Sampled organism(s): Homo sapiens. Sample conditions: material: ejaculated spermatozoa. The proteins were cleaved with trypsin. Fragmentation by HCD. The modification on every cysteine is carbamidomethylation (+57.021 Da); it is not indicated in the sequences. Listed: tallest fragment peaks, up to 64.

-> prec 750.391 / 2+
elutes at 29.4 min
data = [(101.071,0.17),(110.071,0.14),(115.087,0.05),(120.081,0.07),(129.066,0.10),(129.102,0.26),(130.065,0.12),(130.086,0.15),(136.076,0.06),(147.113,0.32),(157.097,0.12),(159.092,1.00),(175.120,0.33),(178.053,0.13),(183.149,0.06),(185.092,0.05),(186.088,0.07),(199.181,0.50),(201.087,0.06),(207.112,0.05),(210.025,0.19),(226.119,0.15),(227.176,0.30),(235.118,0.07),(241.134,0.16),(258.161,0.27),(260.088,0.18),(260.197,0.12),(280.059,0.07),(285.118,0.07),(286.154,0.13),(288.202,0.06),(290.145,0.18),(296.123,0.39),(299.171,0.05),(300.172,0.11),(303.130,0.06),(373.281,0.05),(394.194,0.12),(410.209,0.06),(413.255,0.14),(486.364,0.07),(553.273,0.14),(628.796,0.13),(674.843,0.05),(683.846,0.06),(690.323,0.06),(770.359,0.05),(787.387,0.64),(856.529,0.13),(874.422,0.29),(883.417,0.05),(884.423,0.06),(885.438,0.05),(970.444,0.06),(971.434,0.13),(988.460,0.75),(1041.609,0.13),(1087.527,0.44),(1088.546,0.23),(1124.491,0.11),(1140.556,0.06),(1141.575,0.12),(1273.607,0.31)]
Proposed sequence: IIWVNSPHYNTR
Probability correct: 0.99
Could also be: none
Elemental formula: C69H102N20O18
Calculated monoisotopic mass: 1498.7681 Da
Share of listed intensity explained: 58%
Protein match: Dynein axonemal heavy chain 2 (DNAH2, Q9P225)
Location: 370-381
Ions assigned: H immonium 110.071; Y immonium 136.076; int SP-CO 157.097; W immonium 159.092; y1 175.120; int SP 185.092; a2 199.181; b2 227.176; int PH 235.118; y2-H2O 258.161; int WV 286.154; int IW 300.172; y6 2+ 394.194; b3 413.255; y4 553.273; y10-NH3 2+ 628.796; y5 690.323; y6-NH3 770.359; y6 787.387; y7 874.422; y8-H2O 970.444; y8-NH3 971.434; y8 988.460; y9 1087.527; y10 1273.607